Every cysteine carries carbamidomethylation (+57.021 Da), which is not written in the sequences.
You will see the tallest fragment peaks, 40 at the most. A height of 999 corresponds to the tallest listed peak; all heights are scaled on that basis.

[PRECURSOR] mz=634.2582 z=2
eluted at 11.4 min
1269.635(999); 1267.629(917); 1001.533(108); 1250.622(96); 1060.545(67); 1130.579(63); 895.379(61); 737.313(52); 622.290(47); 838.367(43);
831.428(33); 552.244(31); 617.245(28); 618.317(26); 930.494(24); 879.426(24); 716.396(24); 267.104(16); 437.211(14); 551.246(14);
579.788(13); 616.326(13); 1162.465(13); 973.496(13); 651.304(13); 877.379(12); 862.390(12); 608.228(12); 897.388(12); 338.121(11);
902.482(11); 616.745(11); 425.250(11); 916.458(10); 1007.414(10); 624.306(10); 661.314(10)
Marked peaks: 622.29 [y5]; 737.31 [y6 +D]; 838.37 [y7 +T]; 895.38 [y8 +G]; 877.38 [y8-H2O]
Candidate peptides:
1) EDQGTDADNFR [90%]
Mods: none; Chemical formula: C50H74N16O23; Matched intensity: 7%; Precursor neutral mass: 1266.502 Da

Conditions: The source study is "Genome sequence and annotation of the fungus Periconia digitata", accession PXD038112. The analysed material came from Periconia digitata. Sample conditions: strain: Y3 (CNCM I-4278); material: mycelium. enzyme=trypsin. Measured on timsTOF Pro.